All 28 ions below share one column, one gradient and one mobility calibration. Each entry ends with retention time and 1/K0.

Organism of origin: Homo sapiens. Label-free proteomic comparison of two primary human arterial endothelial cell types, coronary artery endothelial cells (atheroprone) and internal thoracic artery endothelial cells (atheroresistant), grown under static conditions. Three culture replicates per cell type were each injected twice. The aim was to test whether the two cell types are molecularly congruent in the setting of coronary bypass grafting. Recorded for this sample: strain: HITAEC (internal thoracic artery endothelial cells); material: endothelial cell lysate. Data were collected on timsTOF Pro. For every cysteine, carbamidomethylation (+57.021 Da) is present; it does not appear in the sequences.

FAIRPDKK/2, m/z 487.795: 8.9 min, 1/K0 0.865
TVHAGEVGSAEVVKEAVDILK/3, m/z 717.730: 32.2 min, 1/K0 1.045
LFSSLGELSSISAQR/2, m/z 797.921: 31.8 min, 1/K0 1.084
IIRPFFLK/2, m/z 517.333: 27.5 min, 1/K0 0.929
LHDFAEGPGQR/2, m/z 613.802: 11.3 min, 1/K0 0.930
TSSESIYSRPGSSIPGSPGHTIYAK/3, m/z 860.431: 18.9 min, 1/K0 1.038
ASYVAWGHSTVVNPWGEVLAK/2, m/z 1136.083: 34.2 min, 1/K0 1.272
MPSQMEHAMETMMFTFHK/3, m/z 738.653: 36.7 min, 1/K0 0.994
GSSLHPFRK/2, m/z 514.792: 8.2 min, 1/K0 0.859
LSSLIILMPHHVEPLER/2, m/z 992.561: 31.2 min, 1/K0 1.235
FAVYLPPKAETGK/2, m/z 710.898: 20.8 min, 1/K0 1.080
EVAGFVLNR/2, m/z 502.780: 21.7 min, 1/K0 0.857
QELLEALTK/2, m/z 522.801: 25.3 min, 1/K0 0.873
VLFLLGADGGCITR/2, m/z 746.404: 34.2 min, 1/K0 1.043
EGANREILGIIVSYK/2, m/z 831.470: 31.8 min, 1/K0 1.111
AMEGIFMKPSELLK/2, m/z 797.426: 31.6 min, 1/K0 1.134
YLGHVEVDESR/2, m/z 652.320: 12.8 min, 1/K0 0.975
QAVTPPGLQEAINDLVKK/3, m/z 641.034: 36.0 min, 1/K0 0.970
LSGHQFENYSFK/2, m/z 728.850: 18.7 min, 1/K0 1.009
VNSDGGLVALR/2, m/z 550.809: 18.6 min, 1/K0 0.885
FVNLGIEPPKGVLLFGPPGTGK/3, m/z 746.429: 38.5 min, 1/K0 1.035
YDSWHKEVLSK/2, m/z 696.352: 12.5 min, 1/K0 1.002
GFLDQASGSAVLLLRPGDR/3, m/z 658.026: 34.8 min, 1/K0 0.971
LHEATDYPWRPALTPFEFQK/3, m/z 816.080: 32.6 min, 1/K0 0.968
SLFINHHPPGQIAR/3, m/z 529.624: 15.7 min, 1/K0 0.901
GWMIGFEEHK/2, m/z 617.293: 25.2 min, 1/K0 0.950
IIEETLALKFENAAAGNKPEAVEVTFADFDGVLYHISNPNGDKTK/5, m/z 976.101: 43.9 min, 1/K0 1.161
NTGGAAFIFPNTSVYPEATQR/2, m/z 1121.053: 32.2 min, 1/K0 1.236